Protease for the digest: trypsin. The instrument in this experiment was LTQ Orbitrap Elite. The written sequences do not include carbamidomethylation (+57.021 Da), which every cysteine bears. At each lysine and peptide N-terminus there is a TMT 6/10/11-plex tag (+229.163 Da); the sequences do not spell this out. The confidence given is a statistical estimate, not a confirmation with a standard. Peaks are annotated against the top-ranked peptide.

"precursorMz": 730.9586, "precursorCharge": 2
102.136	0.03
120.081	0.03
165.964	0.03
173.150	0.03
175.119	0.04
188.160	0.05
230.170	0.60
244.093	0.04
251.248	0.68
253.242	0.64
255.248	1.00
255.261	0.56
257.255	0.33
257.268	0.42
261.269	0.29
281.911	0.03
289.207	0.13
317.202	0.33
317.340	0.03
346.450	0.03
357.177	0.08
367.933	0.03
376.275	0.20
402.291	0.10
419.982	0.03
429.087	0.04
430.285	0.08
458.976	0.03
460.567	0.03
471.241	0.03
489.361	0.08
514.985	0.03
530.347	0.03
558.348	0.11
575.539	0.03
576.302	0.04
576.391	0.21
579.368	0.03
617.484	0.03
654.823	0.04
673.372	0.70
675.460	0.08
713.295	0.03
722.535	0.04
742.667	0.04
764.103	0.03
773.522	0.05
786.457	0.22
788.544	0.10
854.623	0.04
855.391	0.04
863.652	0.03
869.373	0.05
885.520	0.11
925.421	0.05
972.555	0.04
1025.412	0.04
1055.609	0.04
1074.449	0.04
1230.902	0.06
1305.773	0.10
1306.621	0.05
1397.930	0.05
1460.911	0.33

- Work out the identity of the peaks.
  y1 at 376.28, y2 at 489.36, y3 at 576.39, y4 at 675.46, y5 at 788.54, b1 at 317.20, b2 at 430.29, b3 at 558.35, b4 at 673.37, b5 at 786.46, b6 at 885.52, b7 at 972.56, a1 at 289.21, a2 at 402.29, a3 at 530.35, parent at 1460.91, internal LQD at 357.18, intact tag at 230.17

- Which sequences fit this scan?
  {"SLQDLVSLK": "99%"}

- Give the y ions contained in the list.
  y1, y2, y3, y4 and y5.

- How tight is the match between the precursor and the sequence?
  The theoretical value, m/z 730.9581, yields a relative error of +0.7 ppm.

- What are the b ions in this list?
  b1, b2, b3, b4, b5, b6 and b7.

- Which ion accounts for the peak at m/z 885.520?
  The peak at m/z 885.520 comes from b6, that is, the first 6 residues (SLQDLV), charge 1+.